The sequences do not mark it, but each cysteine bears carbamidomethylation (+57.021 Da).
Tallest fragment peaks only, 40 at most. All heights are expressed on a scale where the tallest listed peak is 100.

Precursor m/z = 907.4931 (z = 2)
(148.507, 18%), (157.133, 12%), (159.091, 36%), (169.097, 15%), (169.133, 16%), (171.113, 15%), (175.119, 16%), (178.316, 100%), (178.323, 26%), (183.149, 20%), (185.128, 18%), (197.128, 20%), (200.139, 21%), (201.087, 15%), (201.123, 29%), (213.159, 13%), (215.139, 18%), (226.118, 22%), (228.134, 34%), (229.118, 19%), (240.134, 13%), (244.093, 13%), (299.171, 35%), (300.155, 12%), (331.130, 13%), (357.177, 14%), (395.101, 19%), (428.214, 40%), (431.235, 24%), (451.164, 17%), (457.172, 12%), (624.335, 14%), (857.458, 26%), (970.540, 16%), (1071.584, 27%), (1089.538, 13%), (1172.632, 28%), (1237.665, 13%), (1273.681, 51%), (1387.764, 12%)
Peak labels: y1 (175.119); a2 (200.139); b2 (228.134); b3 (299.171); b4 (428.214); y4 (431.235); b6-H2O (624.335); y8 (857.458); y9 (970.540); y11 (1172.632); y12 (1273.681)
ID: [Carbamyl]-LAAEITTTLNQALGQAR
Posterior probability: 80%
Also possible: something else (confidence 20%)

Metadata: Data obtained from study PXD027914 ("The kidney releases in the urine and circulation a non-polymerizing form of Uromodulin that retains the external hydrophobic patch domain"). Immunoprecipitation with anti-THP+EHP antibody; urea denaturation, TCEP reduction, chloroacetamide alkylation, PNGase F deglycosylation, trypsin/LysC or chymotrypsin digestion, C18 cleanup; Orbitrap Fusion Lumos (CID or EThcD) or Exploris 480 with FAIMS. Sample details: organism: Homo sapiens; method: Orbitrap Fusion Lumos, trypsin digest, EThcD. Proteolytic enzyme: trypsin. Precursors were fragmented using HCD.